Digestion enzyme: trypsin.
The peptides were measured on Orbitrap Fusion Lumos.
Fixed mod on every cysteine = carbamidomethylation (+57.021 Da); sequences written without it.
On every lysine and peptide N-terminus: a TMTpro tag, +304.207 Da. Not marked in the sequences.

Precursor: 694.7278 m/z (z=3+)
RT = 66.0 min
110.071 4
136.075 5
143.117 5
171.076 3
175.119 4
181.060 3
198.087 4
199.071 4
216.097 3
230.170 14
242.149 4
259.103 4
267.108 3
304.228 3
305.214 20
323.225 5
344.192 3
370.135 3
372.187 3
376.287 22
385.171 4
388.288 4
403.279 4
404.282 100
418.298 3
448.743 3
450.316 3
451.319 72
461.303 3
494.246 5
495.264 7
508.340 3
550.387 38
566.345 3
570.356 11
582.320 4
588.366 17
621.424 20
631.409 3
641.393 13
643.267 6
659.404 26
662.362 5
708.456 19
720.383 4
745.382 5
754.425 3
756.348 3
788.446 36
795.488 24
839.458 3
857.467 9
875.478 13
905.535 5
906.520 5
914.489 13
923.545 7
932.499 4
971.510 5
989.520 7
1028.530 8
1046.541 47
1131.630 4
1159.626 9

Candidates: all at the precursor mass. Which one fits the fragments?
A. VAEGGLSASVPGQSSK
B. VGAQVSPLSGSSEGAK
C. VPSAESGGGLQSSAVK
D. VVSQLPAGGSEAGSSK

Candidate C: VPSAESGGGLQSSAVK. Match counts for b and y ions: 2 for A, 4 for B, 15 for C and 2 for D.

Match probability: 99%
Annotation: 404.28 b1+, 451.32 y1+, 1046.54 b9+, 550.39 y2+, 788.45 b5+, 659.40 b4+, 795.49 y5+, 376.29 a1+, 621.42 y3+, 305.21 intact tag, 708.46 y4+, 588.37 b3+, 914.49 b7-H2O+, 641.39 b4-H2O+, 875.48 b6+, 570.36 b3-H2O+, 857.47 b6-H2O+, 1159.63 b10+, 1028.53 b9-H2O+, 989.52 b8+, 923.55 y6+, 905.54 y6-H2O+, 906.52 y6-NH3+, 971.51 b8-H2O+, 259.10 SGGG internal, 385.17 PSAE internal, 932.50 b7+, 1131.63 a10+, 242.15 LQ internal, 198.09 QS-H2O internal, 216.10 QS internal, 631.41 a4+